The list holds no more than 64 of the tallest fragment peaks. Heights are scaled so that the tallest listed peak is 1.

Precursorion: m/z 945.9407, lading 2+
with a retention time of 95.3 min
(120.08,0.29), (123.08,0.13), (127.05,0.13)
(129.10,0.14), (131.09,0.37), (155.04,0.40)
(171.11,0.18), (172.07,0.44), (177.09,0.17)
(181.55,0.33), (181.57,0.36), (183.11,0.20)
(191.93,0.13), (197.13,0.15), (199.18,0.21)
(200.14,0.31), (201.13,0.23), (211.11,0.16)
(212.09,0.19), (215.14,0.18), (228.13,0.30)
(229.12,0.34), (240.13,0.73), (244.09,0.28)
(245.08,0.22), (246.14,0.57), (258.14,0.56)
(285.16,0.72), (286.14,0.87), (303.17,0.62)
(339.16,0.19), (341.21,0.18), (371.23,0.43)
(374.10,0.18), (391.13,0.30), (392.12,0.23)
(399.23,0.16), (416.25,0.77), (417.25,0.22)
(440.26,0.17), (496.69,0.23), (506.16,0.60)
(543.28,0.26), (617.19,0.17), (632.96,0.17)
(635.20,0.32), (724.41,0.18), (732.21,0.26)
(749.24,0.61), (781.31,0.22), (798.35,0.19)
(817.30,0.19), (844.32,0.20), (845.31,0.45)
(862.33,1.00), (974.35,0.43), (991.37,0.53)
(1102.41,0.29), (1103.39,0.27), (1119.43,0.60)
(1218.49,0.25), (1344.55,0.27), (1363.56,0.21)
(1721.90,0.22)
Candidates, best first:
* NEM(+15.99)DENLEQVSGIIGNL (confidence 99%)
Mods: oxidation on M3
Explained intensity: 67%
Cleavages seen: 12 of 16
Organism: Homo sapiens
Termini: one end was not made by the enzyme
Order not fixed by the main ion series: N1-E2, S11-I13, N16-L17
Matched peaks: 862.33 -> b7, 286.14 -> y3-NH3, 416.25 -> y4, 240.13 -> SGI-H2O internal, 285.16 -> y3-H2O, 303.17 -> y3, 749.24 -> b6, 506.16 -> b4, 1119.43 -> b9, 246.14 -> y2, 258.14 -> SGI internal, 991.37 -> b8, 845.31 -> b7-NH3, 172.07 -> GN internal, 974.35 -> b8-NH3, 371.23 -> SGII internal, 229.12 -> y2-NH3, 635.20 -> b5, 228.13 -> y2-H2O, 391.13 -> b3, 1102.41 -> b9-NH3, 244.09 -> b2, 1344.55 -> b12-H2O, 732.21 -> b6-NH3, 1218.49 -> b10, 392.12 -> EM(+15.99)D internal, 245.08 -> DE internal, 844.32 -> b7-H2O, 171.11 -> GI internal, 374.10 -> b3-NH3, 617.19 -> b5-H2O, 399.23 -> y4-NH3

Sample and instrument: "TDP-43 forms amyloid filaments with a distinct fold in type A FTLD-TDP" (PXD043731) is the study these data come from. The sample material stems from Homo sapiens. Digestion enzyme: chymotrypsin. Data were collected with HCD fragmentation on Orbitrap Eclipse.